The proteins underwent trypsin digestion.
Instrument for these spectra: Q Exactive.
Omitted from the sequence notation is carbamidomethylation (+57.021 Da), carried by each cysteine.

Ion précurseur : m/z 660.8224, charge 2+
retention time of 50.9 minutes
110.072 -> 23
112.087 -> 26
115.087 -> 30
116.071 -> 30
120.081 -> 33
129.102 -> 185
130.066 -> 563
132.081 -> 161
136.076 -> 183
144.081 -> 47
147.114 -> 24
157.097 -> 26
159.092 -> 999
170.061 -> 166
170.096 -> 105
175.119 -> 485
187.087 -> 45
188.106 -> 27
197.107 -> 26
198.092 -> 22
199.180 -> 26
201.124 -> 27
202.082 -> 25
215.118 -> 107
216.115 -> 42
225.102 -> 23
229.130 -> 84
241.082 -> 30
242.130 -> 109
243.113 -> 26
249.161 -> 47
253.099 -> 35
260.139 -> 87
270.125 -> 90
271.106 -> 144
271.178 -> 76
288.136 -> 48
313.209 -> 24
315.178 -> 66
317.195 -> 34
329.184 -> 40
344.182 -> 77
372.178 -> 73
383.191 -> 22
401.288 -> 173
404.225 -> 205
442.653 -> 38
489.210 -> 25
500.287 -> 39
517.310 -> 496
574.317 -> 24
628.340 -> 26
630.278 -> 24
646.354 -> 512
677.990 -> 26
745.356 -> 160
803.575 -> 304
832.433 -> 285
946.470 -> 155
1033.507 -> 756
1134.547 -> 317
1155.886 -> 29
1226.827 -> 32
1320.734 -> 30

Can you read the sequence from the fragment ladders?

The precursor m/z of 660.8224 at charge 2+ translates to a neutral mass of 1319.630 Da.

The y ladder begins at 19.018 (water plus a proton) and is read from the C-terminus:
y1 175.119: +156.101 = R
y3 317.195: +142.076 = perhaps A + A
y4 404.225: +87.030 = S
y5 517.310: +113.085 = L/I
y6 646.354: +129.044 = E
y7 832.433: +186.079 = W
y8 946.470: +114.037 = N
y9 1033.507: +87.037 = S
y10 1134.547: +101.040 = T
MH+ - last y ion: 186.09 = W

b-ion series, N-terminus onward, starting at 1.007 (a proton):
b2 288.136: +287.129 = a gap, perhaps M + R, or T + W
b4 489.210: +201.074 = a gap, perhaps N + S

These steps get as far as WTSNWELS[gap 142.076]R, leaving the gaps open. Read L as L or I.

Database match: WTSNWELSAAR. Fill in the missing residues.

Gap 142.076 -> AA (142.074)
The peptide's calculated mass is 1319.626 Da.

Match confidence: very high
Annotated peaks: 112.087 = imm. R-NH3; 159.092 = imm. W; 175.119 = y1; 201.124 = LS internal; 202.082 = SN internal; 229.130 = y2-NH3; 260.139 = a2; 270.125 = b2-H2O; 288.136 = b2; 317.195 = y3; 404.225 = y4; 489.210 = b4; 500.287 = y5-NH3; 517.310 = y5; 628.340 = y6-H2O; 646.354 = y6; 832.433 = y7; 946.470 = y8; 1033.507 = y9; 1134.547 = y10